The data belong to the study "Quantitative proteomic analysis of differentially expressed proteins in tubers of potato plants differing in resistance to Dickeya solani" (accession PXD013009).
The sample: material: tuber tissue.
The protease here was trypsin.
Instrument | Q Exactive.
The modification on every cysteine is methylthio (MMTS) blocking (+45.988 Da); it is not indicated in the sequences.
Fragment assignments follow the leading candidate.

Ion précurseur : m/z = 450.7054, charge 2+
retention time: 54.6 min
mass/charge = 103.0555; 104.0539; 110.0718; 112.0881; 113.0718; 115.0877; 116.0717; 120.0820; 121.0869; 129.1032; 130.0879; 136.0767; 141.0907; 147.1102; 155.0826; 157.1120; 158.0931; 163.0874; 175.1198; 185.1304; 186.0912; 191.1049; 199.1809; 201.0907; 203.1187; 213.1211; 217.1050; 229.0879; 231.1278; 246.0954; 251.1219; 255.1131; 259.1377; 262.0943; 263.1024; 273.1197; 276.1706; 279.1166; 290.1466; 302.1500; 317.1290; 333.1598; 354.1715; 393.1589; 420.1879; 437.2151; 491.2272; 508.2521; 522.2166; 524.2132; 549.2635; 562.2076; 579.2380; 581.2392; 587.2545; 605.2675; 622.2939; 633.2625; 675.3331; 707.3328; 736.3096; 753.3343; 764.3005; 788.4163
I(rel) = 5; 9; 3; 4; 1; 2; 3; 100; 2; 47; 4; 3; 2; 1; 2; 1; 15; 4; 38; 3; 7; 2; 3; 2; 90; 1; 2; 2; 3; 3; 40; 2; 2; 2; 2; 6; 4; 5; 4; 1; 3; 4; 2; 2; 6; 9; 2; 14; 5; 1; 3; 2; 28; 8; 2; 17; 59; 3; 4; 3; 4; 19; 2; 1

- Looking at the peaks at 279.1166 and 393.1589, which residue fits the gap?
  The gap equals 114.0423 and corresponds to asparagine (N), which has a residue mass of 114.0429.

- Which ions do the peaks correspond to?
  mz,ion
104.0539,imm M
112.0881,imm R-17
120.0820,imm F
121.0869,imm F M+1
158.0931,y1-17
175.1198,y1
251.1219,a2
263.1024,internal FD
273.1197,y2-17
279.1166,b2
290.1466,y2
317.1290,internal MNA
393.1589,b3
420.1879,y3-17
437.2151,y3
491.2272,y4-17
508.2521,y4
605.2675,y5-17
622.2939,y5
736.3096,y6-17
753.3343,y6

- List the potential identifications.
  * FMNAFDR 99%

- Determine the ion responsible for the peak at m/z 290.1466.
  That's y2 at m/z 290.1466, in other words the last 2 residues (DR), charge 1+.

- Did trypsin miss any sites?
  None were missed.

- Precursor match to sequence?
  Since the calculated m/z is 450.7053, the error works out to +0.3 ppm.

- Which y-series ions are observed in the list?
  y1, y2, y3, y4, y5 and y6.